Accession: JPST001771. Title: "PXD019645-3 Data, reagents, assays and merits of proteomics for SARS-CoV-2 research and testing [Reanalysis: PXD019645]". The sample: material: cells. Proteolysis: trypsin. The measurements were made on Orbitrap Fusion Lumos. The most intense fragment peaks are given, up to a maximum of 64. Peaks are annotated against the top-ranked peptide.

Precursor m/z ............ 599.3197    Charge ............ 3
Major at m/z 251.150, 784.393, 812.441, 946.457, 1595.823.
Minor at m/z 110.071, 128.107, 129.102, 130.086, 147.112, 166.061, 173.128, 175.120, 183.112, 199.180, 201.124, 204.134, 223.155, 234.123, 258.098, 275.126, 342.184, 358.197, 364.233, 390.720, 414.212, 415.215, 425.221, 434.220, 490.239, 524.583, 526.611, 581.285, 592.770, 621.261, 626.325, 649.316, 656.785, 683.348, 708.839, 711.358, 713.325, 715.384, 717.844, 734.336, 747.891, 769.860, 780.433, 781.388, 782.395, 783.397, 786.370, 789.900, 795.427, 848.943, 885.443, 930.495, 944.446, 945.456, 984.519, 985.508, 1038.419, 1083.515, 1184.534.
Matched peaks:
y6	812.441
y14	1595.823
y15^2	848.943
y13^2	747.891
b10	984.519
a2	173.128
y5	715.384
b2	201.124
y5^2	358.197
b2-H2O	183.112
y1	175.120
y14-NH3^2	789.900
y3	490.239
Ranking:
  VTTGAVRPSDPPKWER (90%)
Mods: none
Theoretical neutral mass: 1794.9377 Da
Mass error: -0.2 ppm
Matched intensity: 42%
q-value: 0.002
Measured neutral mass: 1794.937 Da
Stretches of unproven order: G4-D10, P12-K13, W14-E15